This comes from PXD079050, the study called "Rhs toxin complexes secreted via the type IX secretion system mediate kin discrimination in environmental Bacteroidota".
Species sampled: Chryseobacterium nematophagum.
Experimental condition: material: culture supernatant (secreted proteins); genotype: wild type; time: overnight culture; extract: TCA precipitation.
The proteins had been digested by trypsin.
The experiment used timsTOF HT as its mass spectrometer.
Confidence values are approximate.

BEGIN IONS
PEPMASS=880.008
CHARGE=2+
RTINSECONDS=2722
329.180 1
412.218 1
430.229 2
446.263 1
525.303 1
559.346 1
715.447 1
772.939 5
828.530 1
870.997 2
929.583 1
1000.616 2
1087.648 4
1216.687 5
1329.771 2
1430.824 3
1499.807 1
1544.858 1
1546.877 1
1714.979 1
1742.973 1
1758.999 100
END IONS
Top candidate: TINTLESATLRLGELK (confident)
Modified residues: none
Molecular formula: C76H135N21O26
Monoisotopic mass: 1757.9887 Da
Share of listed intensity explained: 97%
Bond coverage: 12 of 15
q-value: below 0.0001
From protein: T9SS C-terminal target domain-containing protein (D1632_13485, A0A3M7L789)
Position in protein: 118-133
Precursor neutral mass: 1758.001 Da
Annotation: y(4) at 446.263, y(5) at 559.346, y(6) at 715.447, y(7) at 828.530, y(8) at 929.583, y(9) at 1000.616, y(10) at 1087.648, y(11) at 1216.687, y(12) at 1329.771, y(13) at 1430.824, y(14) at 1544.858, y(14)^2 at 772.939, b(3) at 329.180, b(4) at 430.229, b(14) at 1499.807, b(4)-H2O at 412.218, b(5)-H2O at 525.303, precursor-H2O^2 at 870.997, precursor at 1758.999